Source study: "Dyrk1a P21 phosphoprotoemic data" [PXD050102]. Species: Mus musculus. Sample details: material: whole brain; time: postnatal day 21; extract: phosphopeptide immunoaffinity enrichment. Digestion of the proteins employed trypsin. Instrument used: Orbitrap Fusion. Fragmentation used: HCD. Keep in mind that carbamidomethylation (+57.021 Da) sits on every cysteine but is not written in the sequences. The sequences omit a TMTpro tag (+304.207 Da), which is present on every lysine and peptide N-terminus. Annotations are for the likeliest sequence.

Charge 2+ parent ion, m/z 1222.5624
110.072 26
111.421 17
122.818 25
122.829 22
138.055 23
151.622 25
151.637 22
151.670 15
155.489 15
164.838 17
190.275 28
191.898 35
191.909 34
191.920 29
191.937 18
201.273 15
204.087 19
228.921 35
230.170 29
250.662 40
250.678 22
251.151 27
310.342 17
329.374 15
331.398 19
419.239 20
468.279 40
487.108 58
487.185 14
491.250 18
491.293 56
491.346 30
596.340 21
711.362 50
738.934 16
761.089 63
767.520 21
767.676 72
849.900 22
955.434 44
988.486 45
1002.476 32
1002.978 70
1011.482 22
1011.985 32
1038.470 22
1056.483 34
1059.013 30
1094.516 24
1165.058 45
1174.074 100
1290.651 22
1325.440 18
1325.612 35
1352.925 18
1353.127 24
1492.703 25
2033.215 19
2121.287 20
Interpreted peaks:
  468.279 b1
  596.340 b2
  711.362 b3
  955.434 b5
  1056.483 b6
  1492.703 b10
  1290.651 y12-H3PO4
  1038.470 b6-H2O
  849.900 b12-H3PO4++
  1002.476 b15-H3PO4++
  1059.013 b16-H3PO4++
  419.239 int(PAHL)
  110.072 immonium H
  1002.978 b15-H3PO4++ iso1
Sequences that fit: {"YQDEDTPPLEHS(+79.97)PAHLPN": "99%"}
Modified residues: phosphorylation on S12
Intensity explained: 26%
Bonds covered: 6 of 17
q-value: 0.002
Peptide ends: one end was not made by the enzyme
Residues the ladder does not order: E4-D5, P7-E10, H11-N18